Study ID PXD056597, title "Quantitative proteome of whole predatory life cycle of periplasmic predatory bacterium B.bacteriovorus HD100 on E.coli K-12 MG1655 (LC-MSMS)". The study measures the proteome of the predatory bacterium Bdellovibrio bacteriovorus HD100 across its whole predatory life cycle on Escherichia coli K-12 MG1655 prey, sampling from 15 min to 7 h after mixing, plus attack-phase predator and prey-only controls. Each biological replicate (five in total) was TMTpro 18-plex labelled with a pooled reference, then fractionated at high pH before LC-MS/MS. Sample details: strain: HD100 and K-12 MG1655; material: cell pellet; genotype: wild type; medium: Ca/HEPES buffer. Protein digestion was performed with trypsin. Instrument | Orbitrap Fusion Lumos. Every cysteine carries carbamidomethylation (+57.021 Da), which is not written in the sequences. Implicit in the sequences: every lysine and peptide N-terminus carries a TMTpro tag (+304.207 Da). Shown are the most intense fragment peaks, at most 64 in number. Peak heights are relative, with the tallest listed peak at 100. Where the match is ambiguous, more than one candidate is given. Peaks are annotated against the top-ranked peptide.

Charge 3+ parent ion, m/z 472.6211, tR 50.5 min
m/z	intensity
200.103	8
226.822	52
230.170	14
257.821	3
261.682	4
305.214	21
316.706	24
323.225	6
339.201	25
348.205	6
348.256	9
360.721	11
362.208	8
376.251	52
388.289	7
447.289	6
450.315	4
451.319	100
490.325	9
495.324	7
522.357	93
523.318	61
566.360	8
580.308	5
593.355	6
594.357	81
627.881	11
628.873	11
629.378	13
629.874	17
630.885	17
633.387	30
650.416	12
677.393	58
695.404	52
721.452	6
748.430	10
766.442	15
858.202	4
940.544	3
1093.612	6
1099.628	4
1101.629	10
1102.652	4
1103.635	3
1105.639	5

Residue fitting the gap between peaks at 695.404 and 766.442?
The residue matching the gap of 71.038 is alanine (A), residue mass 71.037.

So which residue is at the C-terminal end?
Lysine (K)

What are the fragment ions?
ion	m/z
y1 +K	451.319
y2 +A	522.357
y2 2+	261.682
y3 +Q	650.416
y4 +A	721.452
b1 +A	376.251
b2 +F	523.318
b3 +A	594.357
b4 +T	695.404
b5 +A	766.442
y3-NH3	633.387
b4-H2O	677.393
b5-H2O	748.430
a1	348.256
a2	495.324
a3	566.360
internal-AQ	200.103
intact tag	305.214

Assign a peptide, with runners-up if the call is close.
  AFATAQAK: 0.99

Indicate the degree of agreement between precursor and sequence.
That is an error of -1.0 ppm, since the calculated m/z is 472.6216.